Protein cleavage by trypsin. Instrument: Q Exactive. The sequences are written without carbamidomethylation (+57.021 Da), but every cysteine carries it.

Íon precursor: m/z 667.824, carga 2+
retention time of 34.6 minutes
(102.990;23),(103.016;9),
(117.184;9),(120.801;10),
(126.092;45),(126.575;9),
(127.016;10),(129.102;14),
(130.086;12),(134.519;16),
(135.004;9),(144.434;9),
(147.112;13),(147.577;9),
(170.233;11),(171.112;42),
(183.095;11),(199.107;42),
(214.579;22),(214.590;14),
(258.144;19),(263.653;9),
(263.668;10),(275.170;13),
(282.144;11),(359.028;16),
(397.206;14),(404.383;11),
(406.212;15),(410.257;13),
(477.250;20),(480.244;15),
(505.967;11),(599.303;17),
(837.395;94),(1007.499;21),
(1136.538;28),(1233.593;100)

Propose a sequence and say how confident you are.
{"TPEK[Acetyl]TMQAMQK": "high"}

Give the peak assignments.
m/z 126.092: immonium K(ac)-17
m/z 129.102: y1-18
m/z 130.086: y1-17
m/z 147.112: y1
m/z 171.112: a2
m/z 199.107: b2
m/z 258.144: y2-17
m/z 275.170: y2
m/z 397.206: internal PEK[Acetyl]
m/z 406.212: y3
m/z 477.250: y4
m/z 480.244: b4-18
m/z 599.303: b5
m/z 837.395: y7
m/z 1007.499: y8
m/z 1136.538: y9
m/z 1233.593: y10

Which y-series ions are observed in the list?
y1, y2, y3, y4, y7, y8, y9 and y10.

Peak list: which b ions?
b2 and b5.

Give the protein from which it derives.
Alpha-actinin-2 (Actn2, Q9JI91), residues 308 to 318.

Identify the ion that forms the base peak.
It is y10 at m/z 1233.593: the last 10 residues (PEKTMQAMQK), charge 1+.